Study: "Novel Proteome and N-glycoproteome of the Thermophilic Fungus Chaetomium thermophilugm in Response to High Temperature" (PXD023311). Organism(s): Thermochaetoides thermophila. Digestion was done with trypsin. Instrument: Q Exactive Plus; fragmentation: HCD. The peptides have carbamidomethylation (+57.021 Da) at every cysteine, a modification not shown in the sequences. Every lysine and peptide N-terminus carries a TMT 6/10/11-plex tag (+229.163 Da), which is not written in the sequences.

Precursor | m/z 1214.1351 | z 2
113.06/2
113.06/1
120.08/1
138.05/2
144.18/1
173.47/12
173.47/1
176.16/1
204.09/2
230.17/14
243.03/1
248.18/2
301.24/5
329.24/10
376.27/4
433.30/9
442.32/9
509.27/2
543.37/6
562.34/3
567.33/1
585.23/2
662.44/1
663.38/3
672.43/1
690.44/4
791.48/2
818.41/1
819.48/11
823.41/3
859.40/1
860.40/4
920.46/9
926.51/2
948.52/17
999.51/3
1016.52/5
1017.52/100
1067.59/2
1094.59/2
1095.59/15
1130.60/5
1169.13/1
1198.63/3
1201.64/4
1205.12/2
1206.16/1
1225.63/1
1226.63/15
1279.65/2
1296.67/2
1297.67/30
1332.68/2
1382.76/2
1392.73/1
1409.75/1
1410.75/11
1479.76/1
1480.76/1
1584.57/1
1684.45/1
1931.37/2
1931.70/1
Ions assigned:
- y1 +K, 376.27
- y2 +G, 433.30
- y3 +E, 562.34
- y4 +T, 663.38
- y5 +C, 823.41
- y6 +P, 920.46
- y7 +P, 1017.52
- y8 +I, 1130.60
- y9 +A, 1201.64
- y10 +M, 1332.68
- y11 +F, 1479.76
- b1 +V, 329.24
- b2 +L, 442.32
- b3 +T, 543.37
- b4 +F, 690.44
- b5 +E, 819.48
- b6 +E, 948.52
- b7 +F, 1095.59
- b8 +M, 1226.63
- b9 +A, 1297.67
- b10 +I, 1410.75
- y7-18, 999.51
- b4-18, 672.43
- b9-18, 1279.65
- b10-18, 1392.73
- a1, 301.24
- a4, 662.44
- a5, 791.48
- a7, 1067.59
- a8, 1198.63
- a10, 1382.76
- p-18(2+), 1205.12
- int. PPCTE, 585.23
- imm F, 120.08
- intact tag, 230.17
- y11 iso1, 1480.76
Proposed sequence: VLTFEEFMAIPPCTEGK
Confidence: 99%
Lower-ranked matches: none in contention
Mods: only the fixed ones; Molecular formula: C105[13C]8H177N21[15N]2O31S2; Precursor mass error: -3.1 ppm; Share of listed intensity explained: 86%; Bonds covered: 16 of 16; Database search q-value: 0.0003; Protein match: Uncharacterized protein (CTHT_0060070, G0SEX8); Protein positions: 62-78; Measured neutral mass: 2426.256 Da; Order not shown by the fragments: none